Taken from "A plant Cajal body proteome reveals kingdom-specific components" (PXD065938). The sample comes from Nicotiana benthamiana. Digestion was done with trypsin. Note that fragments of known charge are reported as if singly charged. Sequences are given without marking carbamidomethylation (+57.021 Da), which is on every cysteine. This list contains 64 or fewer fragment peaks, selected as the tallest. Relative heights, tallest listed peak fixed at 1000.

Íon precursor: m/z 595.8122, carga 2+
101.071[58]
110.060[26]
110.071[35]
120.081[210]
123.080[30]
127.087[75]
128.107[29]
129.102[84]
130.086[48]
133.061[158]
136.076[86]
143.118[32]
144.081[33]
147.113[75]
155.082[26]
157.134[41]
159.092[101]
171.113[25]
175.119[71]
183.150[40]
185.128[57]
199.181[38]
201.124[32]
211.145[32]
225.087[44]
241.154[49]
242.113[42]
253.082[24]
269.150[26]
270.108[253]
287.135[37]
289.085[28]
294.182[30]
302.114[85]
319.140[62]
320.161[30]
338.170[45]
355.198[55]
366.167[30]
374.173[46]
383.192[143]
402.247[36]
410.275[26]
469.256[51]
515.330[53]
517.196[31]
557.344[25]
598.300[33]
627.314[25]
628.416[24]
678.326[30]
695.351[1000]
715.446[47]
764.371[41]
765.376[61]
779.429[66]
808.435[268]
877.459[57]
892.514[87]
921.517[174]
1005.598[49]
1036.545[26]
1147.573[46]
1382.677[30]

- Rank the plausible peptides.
  [+26.0157]-QDILPEFFR
Match probability: 0.90

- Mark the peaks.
  101.071 = imm. Q | 120.081 = imm. F | 127.087 = a1 | 155.082 = b1 | 175.119 = y1 | 183.150 = int. LP-CO | 211.145 = int. LP | 242.113 = a2 | 253.082 = b2-NH3 | 270.108 = b2 | 355.198 = a3 | 366.167 = b3-NH3 | 374.173 = int. PEF | 383.192 = b3 | 469.256 = y3 | 598.300 = y4 | 678.326 = y5-NH3 | 695.351 = y5 | 808.435 = y6 | 921.517 = y7 | 1036.545 = y8

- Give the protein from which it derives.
  Splicing factor 3B subunit 1 (LOC104224074, A0A1U7WH24, Nicotiana sylvestris), residues 761 to 769; it is shared, with other genes numbering 1.

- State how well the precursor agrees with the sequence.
  From the calculated m/z, 595.8139, an error of -2.8 ppm follows.